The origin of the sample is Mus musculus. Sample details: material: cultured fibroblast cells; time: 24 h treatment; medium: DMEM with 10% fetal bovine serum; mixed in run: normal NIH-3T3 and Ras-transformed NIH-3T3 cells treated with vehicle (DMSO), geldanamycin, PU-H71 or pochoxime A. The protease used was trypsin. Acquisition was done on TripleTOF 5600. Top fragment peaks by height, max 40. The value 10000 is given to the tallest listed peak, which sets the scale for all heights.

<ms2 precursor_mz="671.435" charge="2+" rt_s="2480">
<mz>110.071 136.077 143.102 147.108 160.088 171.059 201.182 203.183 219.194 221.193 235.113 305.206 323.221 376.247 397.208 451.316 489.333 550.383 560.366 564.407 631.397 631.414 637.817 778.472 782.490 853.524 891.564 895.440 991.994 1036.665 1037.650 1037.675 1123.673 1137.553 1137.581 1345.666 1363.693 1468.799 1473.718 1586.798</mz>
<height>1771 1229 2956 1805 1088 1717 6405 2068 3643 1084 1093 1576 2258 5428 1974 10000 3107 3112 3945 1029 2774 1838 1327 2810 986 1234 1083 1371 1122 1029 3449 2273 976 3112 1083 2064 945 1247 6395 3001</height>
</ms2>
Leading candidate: (itraq8)-ALAAFLK(itraq8)
Confidence: almost certain
Modifications: an iTRAQ 8-plex tag on the N-terminus and an iTRAQ 8-plex tag on K7
Monoisotopic mass: 1340.8641 Da
Matched intensity: 30%
Cleavages seen: 6 of 6
Protein: Small ribosomal subunit protein eS19 (Rps19, Q9CZX8)
Precursor neutral mass: 1340.855 Da
Residues the ladder does not order: none
Peak assignments:
376.247	b1
451.316	y1
489.333	b2
560.366	b3
564.407	y2
631.414	b4
778.472	b5
891.564	b6